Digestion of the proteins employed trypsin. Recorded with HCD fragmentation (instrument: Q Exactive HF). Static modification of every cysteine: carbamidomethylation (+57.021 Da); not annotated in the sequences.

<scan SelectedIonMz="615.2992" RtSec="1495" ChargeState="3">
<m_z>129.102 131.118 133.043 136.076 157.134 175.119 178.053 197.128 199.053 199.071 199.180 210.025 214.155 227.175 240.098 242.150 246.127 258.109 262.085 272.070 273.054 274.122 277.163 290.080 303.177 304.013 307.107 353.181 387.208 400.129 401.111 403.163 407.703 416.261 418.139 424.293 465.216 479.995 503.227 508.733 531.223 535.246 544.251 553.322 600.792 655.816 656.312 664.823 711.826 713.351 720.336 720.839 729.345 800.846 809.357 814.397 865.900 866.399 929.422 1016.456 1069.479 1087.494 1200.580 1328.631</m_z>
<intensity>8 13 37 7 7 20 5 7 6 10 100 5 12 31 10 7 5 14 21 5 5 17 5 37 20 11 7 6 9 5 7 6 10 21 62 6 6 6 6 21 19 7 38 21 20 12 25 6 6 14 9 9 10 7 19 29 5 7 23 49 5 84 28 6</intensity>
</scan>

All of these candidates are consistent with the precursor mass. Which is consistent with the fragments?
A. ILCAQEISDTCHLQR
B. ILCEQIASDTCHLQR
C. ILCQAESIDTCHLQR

ILCEQIASDTCHLQR (B). The matched b and y ions number 17 for A, 23 for B and 15 for C.

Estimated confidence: confident
Fragment annotation: y1+ at 175.12, y2+ at 303.18, y3+ at 416.26, y4+ at 553.32, y4++ at 277.16, y5+ at 713.35, y6+ at 814.40, y6++ at 407.70, y7+ at 929.42, y7++ at 465.22, y8+ at 1016.46, y8++ at 508.73, y9+ at 1087.49, y9++ at 544.25, y10+ at 1200.58, y10++ at 600.79, y11+ at 1328.63, y11++ at 664.82, y12++ at 729.35, y13++ at 809.36, y14++ at 865.90, b2+ at 227.18, b3+ at 387.21, y9-H2O+ at 1069.48, y9-H2O++ at 535.25, y11-H2O++ at 655.82, y11-NH3++ at 656.31, y12-H2O++ at 720.34, y13-NH3++ at 800.85, a2+ at 199.18, int(QI-CO) at 214.16, int(EQ-H2O) at 240.10, int(QI) at 242.15, int(LC-CO) at 246.13, int(EQ) at 258.11, int(TC) at 262.09, int(CE-H2O) at 272.07, int(LC) at 274.12, int(CE) at 290.08, int(CEQ-H2O) at 400.13, int(LCE) at 403.16, int(CEQ) at 418.14, int(LCEQ) at 531.22, immonium C(cam) at 133.04, y12-H2O++ iso1 at 720.84, y14++ iso1 at 866.40